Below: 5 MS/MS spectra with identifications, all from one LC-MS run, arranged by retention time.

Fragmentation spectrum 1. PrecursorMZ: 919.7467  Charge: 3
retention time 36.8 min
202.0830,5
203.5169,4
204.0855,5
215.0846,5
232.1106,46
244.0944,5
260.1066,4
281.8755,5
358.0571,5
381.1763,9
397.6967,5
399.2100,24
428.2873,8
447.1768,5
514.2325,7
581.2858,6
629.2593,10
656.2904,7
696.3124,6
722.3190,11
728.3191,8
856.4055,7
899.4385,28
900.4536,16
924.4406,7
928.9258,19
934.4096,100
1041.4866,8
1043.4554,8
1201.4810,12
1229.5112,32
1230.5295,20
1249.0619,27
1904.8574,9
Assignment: C(+57.02)VTEGQGDRQPTVVGEEWVDDHSR isolated at M+1
Estimated probability: 0.90
Not ruled out: none
Molecular formula: C113H174N36O43S; Share of listed intensity explained: 37%; Protein match: Cornulin (CRNN, Q9UBG3); Protein positions: 425-448; Residues whose order the peaks leave open: C1-V2, T3-Q6, G7-V14, G15-E16, E17-W18, H22-R24
What each peak is: [(399.2100, "y3 +HSR"), (514.2325, "y4 +D"), (629.2593, "y5 +D"), (728.3191, "y6 +V"), (1043.4554, "y8 +EW"), (1229.5112, "y10 +GE"), (1041.4866, "y18^2"), (1249.0619, "y22^2"), (260.1066, "b2 +C(+57.02)V"), (656.2904, "b12-H2O^2"), (232.1106, "a2")]

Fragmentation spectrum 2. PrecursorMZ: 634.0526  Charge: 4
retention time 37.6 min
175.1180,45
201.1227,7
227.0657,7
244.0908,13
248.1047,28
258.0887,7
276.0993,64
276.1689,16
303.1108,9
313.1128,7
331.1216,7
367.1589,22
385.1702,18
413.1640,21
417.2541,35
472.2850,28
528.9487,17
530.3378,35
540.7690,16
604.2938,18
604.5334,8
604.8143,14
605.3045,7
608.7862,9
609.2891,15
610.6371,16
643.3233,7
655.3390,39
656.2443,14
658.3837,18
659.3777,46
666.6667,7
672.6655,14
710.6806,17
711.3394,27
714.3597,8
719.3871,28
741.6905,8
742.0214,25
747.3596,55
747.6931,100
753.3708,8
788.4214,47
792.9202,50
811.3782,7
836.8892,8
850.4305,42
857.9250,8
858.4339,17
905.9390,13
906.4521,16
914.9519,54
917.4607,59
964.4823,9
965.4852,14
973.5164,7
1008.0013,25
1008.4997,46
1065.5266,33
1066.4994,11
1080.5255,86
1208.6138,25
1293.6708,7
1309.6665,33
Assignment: (+43.01)-TMQDSVEDFKTKYEEEINKR
Estimated probability: 0.99
Not ruled out: none
Molecular formula: C107H169N29O40S; Share of listed intensity explained: 64%; Protein match: Keratin, type II cytoskeletal 4 (KRT4, P19013); Protein positions: 215-234; Residues whose order the peaks leave open: T1-M2, N18-K19
What each peak is: [(175.1180, "y1 +R"), (417.2541, "y3 +NK"), (530.3378, "y4 +I"), (659.3777, "y5 +E"), (788.4214, "y6 +E"), (917.4607, "y7 +E"), (1080.5255, "y8 +Y"), (540.7690, "y8^2"), (1208.6138, "y9 +K"), (604.8143, "y9^2"), (1309.6665, "y10 +T"), (655.3390, "y10^2"), (719.3871, "y11^2 +K"), (792.9202, "y12^2 +F"), (528.9487, "y12^3"), (850.4305, "y13^2 +D"), (914.9519, "y14^2 +E"), (964.4823, "y15^2 +V"), (643.3233, "y15^3"), (1008.0013, "y16^2 +S"), (1065.5266, "y17^2 +D"), (710.6806, "y17^3"), (753.3708, "y18^3 +Q"), (276.0993, "b2 +(+43.01)-TM"), (905.9390, "y14-H2O^2"), (258.0887, "b2-H2O"), (248.1047, "a2"), (244.0908, "QD internal"), (276.1689, "FK internal"), (313.1128, "QDS-H2O internal"), (331.1216, "QDS internal"), (1008.4997, "y16^2 iso1")]

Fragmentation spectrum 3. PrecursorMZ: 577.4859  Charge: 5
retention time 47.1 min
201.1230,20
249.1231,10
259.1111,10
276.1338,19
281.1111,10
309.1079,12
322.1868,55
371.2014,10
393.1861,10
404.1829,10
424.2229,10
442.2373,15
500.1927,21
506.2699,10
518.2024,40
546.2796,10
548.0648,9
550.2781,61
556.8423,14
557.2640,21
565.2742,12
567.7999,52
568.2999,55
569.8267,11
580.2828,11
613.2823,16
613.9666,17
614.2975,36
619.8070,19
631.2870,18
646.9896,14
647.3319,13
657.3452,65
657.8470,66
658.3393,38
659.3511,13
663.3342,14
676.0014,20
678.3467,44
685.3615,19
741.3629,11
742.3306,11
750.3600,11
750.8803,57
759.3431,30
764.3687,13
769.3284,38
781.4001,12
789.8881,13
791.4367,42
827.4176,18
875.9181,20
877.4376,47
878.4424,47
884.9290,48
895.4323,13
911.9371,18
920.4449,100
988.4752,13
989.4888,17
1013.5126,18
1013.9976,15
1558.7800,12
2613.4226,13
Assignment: QC(+57.02)QTLQVSVADAEQRGENALKDAHSK
Estimated probability: 0.90
Not ruled out: none
Molecular formula: C117H195N39O44S; Share of listed intensity explained: 32%; Protein match: Keratin, type II cytoskeletal 4 (KRT4, P19013); Protein positions: 375-400; Residues whose order the peaks leave open: Q1-T4, A12-L20, H24-K26
What each peak is: [(371.2014, "y3 +HSK"), (442.2373, "y4 +A"), (557.2640, "y5 +D"), (685.3615, "y6 +K"), (827.4176, "y15^2"), (884.9290, "y16^2 +D"), (920.4449, "y17^2 +A"), (613.9666, "y17^3"), (646.9896, "y18^3 +V"), (1013.5126, "y19^2 +S"), (676.0014, "y19^3"), (518.2024, "b4"), (631.2870, "b5 +L"), (759.3431, "b6 +Q"), (424.2229, "y4-H2O"), (875.9181, "y16-H2O^2"), (911.9371, "y17-NH3^2"), (500.1927, "b4-H2O"), (613.2823, "b5-H2O"), (614.2975, "y17^3 iso1")]

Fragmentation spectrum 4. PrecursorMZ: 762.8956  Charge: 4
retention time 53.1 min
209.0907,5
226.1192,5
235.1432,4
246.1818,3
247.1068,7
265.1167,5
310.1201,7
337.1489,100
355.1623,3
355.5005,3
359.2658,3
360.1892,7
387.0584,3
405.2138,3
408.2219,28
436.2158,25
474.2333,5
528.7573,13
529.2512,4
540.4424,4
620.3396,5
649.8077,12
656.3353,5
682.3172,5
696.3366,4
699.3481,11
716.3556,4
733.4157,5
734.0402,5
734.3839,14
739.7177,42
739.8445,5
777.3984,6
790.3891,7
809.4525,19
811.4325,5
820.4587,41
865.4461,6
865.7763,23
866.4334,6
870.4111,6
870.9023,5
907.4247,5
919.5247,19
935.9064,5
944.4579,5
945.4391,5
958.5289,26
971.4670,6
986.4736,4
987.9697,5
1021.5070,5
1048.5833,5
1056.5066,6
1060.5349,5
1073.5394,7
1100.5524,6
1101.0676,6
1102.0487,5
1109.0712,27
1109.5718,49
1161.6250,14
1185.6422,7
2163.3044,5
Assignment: EPQVYTLPPSREEMTKNQVSLTC(+57.02)LVK isolated at M+1
Estimated probability: 0.90
Not ruled out: none
Molecular formula: C132H219N35O43S2; Share of listed intensity explained: 61%; Residues whose order the peaks leave open: E1-Q3, Y5-T6, P9-E12, E13-K16, N17-Q18, T22-C23, V25-K26
What each peak is: [(246.1818, "y2 +VK"), (359.2658, "y3 +L"), (620.3396, "y5 +TC(+57.02)"), (733.4157, "y6 +L"), (820.4587, "y7 +S"), (919.5247, "y8 +V"), (1161.6250, "y10 +NQ"), (1060.5349, "y18^2"), (1109.0712, "y19^2 +P"), (739.7177, "y19^3"), (777.3984, "y20^3 +L"), (865.4461, "y22^3 +YT"), (355.1623, "b3 +EPQ"), (699.3481, "b12^2"), (1100.5524, "y19-NH3^2"), (209.0907, "b2-H2O"), (337.1489, "b3-H2O"), (436.2158, "b4-H2O"), (870.9023, "b15-H2O^2"), (1056.5066, "b18-NH3^2"), (226.1192, "PQ internal"), (247.1068, "YT-H2O internal"), (265.1167, "YT internal"), (474.2333, "TC(+57.02)LV internal"), (865.7763, "y22^3 iso1"), (1109.5718, "y19^2 iso1")]

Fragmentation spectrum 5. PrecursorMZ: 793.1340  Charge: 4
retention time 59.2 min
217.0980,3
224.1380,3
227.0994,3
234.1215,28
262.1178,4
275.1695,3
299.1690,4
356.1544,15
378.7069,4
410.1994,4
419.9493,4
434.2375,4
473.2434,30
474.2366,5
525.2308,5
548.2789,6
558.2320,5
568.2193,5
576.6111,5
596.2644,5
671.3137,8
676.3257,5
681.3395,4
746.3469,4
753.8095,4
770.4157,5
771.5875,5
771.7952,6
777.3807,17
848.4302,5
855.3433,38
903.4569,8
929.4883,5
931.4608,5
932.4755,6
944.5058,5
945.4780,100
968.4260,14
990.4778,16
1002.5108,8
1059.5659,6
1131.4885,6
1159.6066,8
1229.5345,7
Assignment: NFPPSQDASGDLYTTSSQLTLPATQC(+57.02)LAGK isolated at M+1
Estimated probability: 0.90
Not ruled out: none
Molecular formula: C136H214N36O49S; Share of listed intensity explained: 54%; Protein match: Immunoglobulin heavy constant alpha 1 (IGHA1, P01876); Protein positions: 52-81; Residues whose order the peaks leave open: N1-F2, P3-Q6, D7-L12, Y13-L19, T20-L21, T24-Q25, C26-L27, A28-K30
What each peak is: [(275.1695, "y3 +AGK"), (548.2789, "y5 +C(+57.02)L"), (777.3807, "y7 +TQ"), (848.4302, "y8 +A"), (945.4780, "y9 +P"), (473.2434, "y9^2"), (1159.6066, "y11 +TL"), (262.1178, "b2 +NF"), (671.3137, "b6"), (1229.5345, "b12"), (234.1215, "a2"), (410.1994, "PPSQ internal"), (525.2308, "PPSQD internal"), (558.2320, "PATQC(+57.02) internal"), (596.2644, "PPSQDA internal")]

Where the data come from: Source species: Homo sapiens. Experimental condition: material: urine; method: MStern blot, Q Exactive, 75 min gradient, DDA. The enzyme used for digestion was trypsin. The fragments were produced by HCD.